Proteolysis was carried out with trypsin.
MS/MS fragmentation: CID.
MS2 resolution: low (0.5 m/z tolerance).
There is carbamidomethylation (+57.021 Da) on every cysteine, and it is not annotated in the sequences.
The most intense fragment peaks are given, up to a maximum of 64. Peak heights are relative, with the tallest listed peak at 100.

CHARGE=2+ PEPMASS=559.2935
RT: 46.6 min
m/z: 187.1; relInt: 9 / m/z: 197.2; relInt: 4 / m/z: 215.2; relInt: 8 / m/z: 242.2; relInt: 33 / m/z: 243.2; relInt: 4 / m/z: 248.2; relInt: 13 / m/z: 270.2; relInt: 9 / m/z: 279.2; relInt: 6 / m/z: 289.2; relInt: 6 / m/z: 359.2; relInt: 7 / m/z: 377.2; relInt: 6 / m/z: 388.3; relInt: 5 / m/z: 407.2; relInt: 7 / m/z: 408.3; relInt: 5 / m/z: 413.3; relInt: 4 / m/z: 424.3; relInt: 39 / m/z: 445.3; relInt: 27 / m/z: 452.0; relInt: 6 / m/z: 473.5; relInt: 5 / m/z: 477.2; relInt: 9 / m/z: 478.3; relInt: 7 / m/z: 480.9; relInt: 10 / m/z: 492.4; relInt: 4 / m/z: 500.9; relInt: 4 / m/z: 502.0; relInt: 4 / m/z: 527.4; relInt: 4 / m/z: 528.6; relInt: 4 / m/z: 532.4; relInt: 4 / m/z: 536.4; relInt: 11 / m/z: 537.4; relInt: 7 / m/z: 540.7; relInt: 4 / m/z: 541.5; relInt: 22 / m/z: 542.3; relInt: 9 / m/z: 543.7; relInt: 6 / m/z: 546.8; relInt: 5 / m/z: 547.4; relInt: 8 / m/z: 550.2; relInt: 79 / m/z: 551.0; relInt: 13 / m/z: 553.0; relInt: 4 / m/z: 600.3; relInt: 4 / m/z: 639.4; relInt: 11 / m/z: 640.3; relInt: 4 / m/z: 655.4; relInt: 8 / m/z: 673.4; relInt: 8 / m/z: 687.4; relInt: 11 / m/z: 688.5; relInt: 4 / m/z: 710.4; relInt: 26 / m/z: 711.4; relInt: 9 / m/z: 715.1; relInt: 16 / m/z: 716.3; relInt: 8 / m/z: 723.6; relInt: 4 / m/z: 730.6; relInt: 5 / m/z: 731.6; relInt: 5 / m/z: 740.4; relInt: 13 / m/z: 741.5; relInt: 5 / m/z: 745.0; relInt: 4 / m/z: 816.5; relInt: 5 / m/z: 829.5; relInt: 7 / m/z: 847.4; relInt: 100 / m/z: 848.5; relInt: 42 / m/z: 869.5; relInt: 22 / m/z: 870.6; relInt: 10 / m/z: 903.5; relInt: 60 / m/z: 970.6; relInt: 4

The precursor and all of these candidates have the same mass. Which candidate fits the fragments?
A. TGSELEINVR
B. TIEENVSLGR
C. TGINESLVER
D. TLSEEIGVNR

D; TLSEEIGVNR. b and y ions matched to peaks: 3 for A, 4 for B, 1 for C and 13 for D.

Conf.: firm, 99%
Peak labels: y2 = 289.2, y3 = 388.3, y4 = 445.3, y6 = 687.4, y7 = 816.5, y8 = 903.5, b2 = 215.2, b6 = 673.4, b8 = 829.5, b2-H2O = 197.2, b4-H2O = 413.3, b6-H2O = 655.4, a2 = 187.1, precursor-H2O²⁺ = 550.2, y6 isotope = 688.5